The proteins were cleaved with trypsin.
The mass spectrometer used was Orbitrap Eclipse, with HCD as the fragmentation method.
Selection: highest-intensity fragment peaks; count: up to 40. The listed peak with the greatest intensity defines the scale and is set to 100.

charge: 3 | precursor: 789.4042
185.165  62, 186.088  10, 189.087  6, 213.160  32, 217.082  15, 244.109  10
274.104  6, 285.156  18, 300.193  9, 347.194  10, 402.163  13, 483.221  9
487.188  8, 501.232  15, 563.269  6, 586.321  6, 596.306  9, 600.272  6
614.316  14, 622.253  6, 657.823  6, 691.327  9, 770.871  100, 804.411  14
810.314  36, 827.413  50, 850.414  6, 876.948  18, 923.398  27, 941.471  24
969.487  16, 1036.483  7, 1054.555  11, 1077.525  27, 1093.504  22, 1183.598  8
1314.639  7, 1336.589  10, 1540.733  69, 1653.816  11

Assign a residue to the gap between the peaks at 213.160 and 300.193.
A gap of 87.033 fits serine (S), residue mass 87.032.

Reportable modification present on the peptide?
No reportable modification.

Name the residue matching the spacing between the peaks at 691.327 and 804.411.
The peaks are 113.084 apart, matching leucine or isoleucine (L/I) with residue mass 113.084.

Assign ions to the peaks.
y3 +AEK	347.19
y5 +TD	563.27
y6 +Q	691.33
y7 +L	804.41
y8 +H	941.47
y9 +I	1054.56
y11 +ME	1314.64
y11++	657.82
y13 +PE	1540.73
y13++	770.87
y14 +L	1653.82
y14++	827.41
y15++ +V	876.95
y17++ +GQ	969.49
y19++ +SE	1077.53
b2 +LV	213.16
b3 +S	300.19
b6 +EGQ	614.32
b11	1183.60
b6-H2O	596.31
a2	185.17
a6	586.32
int. GQ	186.09
int. SE-CO	189.09
int. SE	217.08
int. SEG	274.10
int. GQV	285.16
int. SEGQ	402.16
int. PEME	487.19
int. PEMEI	600.27

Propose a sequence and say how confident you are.
LVSEGQVLPEMEIHLQTDAEK 0.99
Apparently also in the isolation window: GWDQGLLGMC(+57.02)EGEK/2 at m/z 790.35, with b2 244.11, y5 622.25, y7 810.31, y8 923.40, y9 1036.48, y10 1093.50, y12 1336.59